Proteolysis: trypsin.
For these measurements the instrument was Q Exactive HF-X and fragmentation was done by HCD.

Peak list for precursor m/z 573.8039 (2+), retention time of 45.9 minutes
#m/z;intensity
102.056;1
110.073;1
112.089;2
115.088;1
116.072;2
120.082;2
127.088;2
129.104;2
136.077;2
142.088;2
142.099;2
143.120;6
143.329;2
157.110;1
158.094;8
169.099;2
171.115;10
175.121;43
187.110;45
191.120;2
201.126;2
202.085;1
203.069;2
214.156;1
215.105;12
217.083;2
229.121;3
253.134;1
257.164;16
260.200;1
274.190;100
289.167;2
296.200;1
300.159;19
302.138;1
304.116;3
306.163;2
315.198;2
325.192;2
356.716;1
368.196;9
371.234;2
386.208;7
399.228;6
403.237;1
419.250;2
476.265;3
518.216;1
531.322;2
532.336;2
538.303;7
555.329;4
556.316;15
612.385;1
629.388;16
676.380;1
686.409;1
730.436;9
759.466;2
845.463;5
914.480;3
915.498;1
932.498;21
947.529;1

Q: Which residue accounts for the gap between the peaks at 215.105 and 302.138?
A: The residue matching the gap of 87.033 is serine (S), residue mass 87.032.

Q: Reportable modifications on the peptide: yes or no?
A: No modifications to list.

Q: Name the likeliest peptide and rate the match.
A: DVSDTPIIMR
How sure: almost certain

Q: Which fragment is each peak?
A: 112.089 immonium R-NH3; 157.110 y1-H2O; 158.094 y1-NH3; 175.121 y1; 187.110 a2; 215.105 b2; 302.138 b3; 304.116 internal-SDT; 306.163 y2; 315.198 y5++; 356.716 y6-H2O++; 419.250 y3; 518.216 b5; 532.336 y4; 629.388 y5; 730.436 y6; 845.463 y7; 914.480 y8-H2O; 932.498 y8